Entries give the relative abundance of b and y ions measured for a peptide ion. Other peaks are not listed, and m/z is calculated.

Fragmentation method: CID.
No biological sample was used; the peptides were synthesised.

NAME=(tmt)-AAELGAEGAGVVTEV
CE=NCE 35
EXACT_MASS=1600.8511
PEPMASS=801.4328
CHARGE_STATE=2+
301.207 : 5% = b1
348.177 : 24% = y3
447.245 : 29% = y4
501.287 : 14% = b3
603.335 : 14% = y6
614.371 : 19% = b4
671.393 : 14% = b5
674.372 : 5% = y7
731.393 : 33% = y8
742.430 : 95% = b6
860.436 : 19% = y9
871.472 : 43% = b7
928.494 : 10% = b8
988.495 : 10% = y11
999.531 : 52% = b9
1056.552 : 19% = b10
1101.579 : 10% = y12
1155.621 : 100% = b11
1254.689 : 76% = b12
1355.737 : 14% = b13

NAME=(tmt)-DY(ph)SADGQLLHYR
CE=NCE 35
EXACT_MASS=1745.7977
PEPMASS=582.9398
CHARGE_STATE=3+
169.595 : 1% = y2²⁺
175.119 : 17% = y1
238.124 : 17% = y3²⁺
338.182 : 39% = y2
345.197 : 11% = b1
351.208 : 10% = y5²⁺
415.238 : 11% = y6²⁺
443.748 : 63% = y7²⁺
475.241 : 100% = y3
501.262 : 47% = y8²⁺
536.780 : 24% = y9²⁺
588.227 : 47% = b2
675.259 : 28% = b3
701.409 : 62% = y5
705.319 : 31% = b10²⁺
746.296 : 44% = b4
786.850 : 32% = b11²⁺
829.468 : 4% = y6
861.323 : 87% = b5
886.489 : 9% = y7
918.344 : 57% = b6
1001.516 : 7% = y8
1046.403 : 21% = b7
1159.585 : 5% = y10
1272.571 : 6% = b9

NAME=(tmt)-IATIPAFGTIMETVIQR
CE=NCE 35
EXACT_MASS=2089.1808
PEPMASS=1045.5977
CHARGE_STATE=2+
343.254 : 11% = b1
414.291 : 14% = b2
416.262 : 2% = y3
515.339 : 43% = b3
574.311 : 5% = y10²⁺
616.378 : 7% = y5
628.423 : 41% = b4
731.890 : 2% = y13²⁺
745.420 : 2% = y6
796.513 : 5% = b6
876.461 : 5% = y7
943.581 : 5% = b7
989.545 : 9% = y8
1000.603 : 4% = b8
1090.593 : 2% = y9
1147.614 : 11% = y10
1214.735 : 4% = b10
1294.682 : 5% = y11
1345.775 : 2% = b11
1365.719 : 4% = y12
1462.772 : 100% = y13
1474.818 : 4% = b12
1575.856 : 7% = y14
1676.904 : 7% = y15
1747.941 : 9% = y16

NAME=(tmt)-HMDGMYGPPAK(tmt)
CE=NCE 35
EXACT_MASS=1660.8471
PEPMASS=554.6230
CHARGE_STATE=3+
272.686 : 11% = y3²⁺
321.213 : 100% = y4²⁺
335.663 : 2% = b4²⁺
349.724 : 18% = y5²⁺
367.229 : 1% = b1
376.276 : 15% = y1
401.183 : 4% = b5²⁺
431.255 : 7% = y6²⁺
447.313 : 10% = y2
482.715 : 11% = b6²⁺
496.775 : 1% = y7²⁺
498.270 : 3% = b2
511.225 : 61% = b7²⁺
525.286 : 3% = y8²⁺
544.366 : 50% = y3
608.278 : 2% = b9²⁺
613.297 : 2% = b3
641.418 : 25% = y4
643.797 : 6% = b10²⁺
648.320 : 2% = y10²⁺
670.318 : 2% = b4
698.440 : 15% = y5
801.359 : 12% = b5
861.503 : 2% = y6
964.422 : 15% = b6
1021.443 : 29% = b7

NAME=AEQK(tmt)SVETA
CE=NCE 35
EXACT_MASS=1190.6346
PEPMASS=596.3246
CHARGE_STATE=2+
191.103 : 4% = y2
201.087 : 2% = b2
320.145 : 8% = y3
329.146 : 3% = b3
343.705 : 2% = b4²⁺
419.214 : 2% = y4
432.255 : 2% = y6²⁺
436.756 : 13% = b6²⁺
496.285 : 14% = y7²⁺
501.277 : 47% = b7²⁺
506.246 : 6% = y5
551.801 : 100% = b8²⁺
560.806 : 25% = y8²⁺
686.403 : 10% = b4
773.435 : 4% = b5
863.504 : 3% = y6
872.504 : 51% = b6
991.562 : 1% = y7
1001.547 : 21% = b7

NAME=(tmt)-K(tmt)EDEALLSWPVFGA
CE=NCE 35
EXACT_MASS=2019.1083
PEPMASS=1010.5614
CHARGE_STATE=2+
294.145 : 4% = y3
490.266 : 47% = y5
587.428 : 2% = b1
629.376 : 25% = b7²⁺
672.892 : 46% = b8²⁺
676.345 : 17% = y6
716.471 : 3% = b2
763.377 : 3% = y7
765.932 : 45% = b9²⁺
814.458 : 11% = b10²⁺
831.498 : 23% = b3
863.993 : 100% = b11²⁺
876.461 : 3% = y8
937.527 : 74% = b12²⁺
960.540 : 5% = b4
966.038 : 35% = b13²⁺
989.545 : 2% = y9
1031.577 : 6% = b5
1144.661 : 17% = b6
1189.625 : 4% = y11
1257.745 : 33% = b7
1344.777 : 26% = b8
1530.857 : 38% = b9